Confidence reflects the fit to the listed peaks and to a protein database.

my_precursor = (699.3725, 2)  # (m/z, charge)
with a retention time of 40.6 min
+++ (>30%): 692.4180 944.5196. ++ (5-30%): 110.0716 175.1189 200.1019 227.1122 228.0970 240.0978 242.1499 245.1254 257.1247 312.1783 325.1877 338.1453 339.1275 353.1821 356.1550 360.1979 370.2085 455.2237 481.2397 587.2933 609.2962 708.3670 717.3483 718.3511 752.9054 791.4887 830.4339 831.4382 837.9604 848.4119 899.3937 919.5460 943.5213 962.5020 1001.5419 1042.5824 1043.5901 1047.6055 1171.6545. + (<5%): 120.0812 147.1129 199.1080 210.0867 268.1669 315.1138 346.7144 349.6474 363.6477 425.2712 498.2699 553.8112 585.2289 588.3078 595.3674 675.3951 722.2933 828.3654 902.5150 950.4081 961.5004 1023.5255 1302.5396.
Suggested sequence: (+26)-NSQVILEIDNAR
Match probability: 0.85
Other possibilities: other, 0.15
Calculated monoisotopic mass: 1396.7310 Da
Precursor error: -0.4 ppm
Matched intensity: 20%
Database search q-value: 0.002
From protein: KRT15 protein (KRT15, Q17QL7)
Measured neutral mass: 1396.730 Da
Ions assigned: y1 175.1189; a2 200.1019; b2-H2O 210.0867; b2 228.0970; b3-H2O 338.1453; b3-NH3 339.1275; b3 356.1550; y3 360.1979; b4 455.2237; y5 588.3078; y6 717.3483; y7 830.4339; y8 943.5213; y9 1042.5824

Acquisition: Sample source (organism): Bos taurus. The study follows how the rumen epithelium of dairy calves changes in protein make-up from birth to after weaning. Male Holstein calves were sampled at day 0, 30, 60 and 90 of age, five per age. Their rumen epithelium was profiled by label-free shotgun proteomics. Experimental condition: strain: Holstein; material: rumen epithelium. Digested with trypsin. Setup: Q Exactive HF, HCD.